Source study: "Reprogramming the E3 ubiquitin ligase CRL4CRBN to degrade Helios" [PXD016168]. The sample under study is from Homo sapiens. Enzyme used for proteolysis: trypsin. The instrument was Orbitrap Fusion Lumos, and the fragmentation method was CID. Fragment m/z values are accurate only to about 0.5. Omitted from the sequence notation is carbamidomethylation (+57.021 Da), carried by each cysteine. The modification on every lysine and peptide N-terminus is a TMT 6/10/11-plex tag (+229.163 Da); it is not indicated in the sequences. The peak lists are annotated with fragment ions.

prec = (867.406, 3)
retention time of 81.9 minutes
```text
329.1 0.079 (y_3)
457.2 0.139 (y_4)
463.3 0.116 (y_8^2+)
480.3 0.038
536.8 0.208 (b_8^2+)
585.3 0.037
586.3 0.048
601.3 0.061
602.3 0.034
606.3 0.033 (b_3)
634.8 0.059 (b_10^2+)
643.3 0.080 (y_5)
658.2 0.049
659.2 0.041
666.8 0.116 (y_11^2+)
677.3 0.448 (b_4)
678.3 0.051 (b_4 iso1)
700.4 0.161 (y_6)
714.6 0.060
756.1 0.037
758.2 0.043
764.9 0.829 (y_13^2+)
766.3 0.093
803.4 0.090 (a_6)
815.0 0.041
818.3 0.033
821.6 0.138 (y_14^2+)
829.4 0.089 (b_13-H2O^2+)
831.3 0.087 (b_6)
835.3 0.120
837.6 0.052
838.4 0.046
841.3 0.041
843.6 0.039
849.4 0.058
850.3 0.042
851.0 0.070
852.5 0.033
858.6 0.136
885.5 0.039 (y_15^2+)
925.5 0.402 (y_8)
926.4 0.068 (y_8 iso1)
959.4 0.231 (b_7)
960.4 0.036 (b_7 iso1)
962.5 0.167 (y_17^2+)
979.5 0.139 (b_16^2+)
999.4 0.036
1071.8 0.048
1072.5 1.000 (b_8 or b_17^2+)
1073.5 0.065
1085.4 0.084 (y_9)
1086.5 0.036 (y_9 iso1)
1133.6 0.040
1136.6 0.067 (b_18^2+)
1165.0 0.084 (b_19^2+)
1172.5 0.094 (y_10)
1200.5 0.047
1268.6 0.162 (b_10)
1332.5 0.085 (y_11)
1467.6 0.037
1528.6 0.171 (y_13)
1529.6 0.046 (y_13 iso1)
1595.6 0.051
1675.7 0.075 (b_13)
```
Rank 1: CESAPGQLPVCSCPQGWQGPR (0.99)
Mods: only the fixed ones
Elemental formula: C106[13C]4H171N32[15N]O34S3
Calculated mass: 2599.1933 Da
Share of listed intensity explained: 78%
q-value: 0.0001
From protein: Neurogenic locus notch homolog protein 3 (NOTCH3, Q9UM47)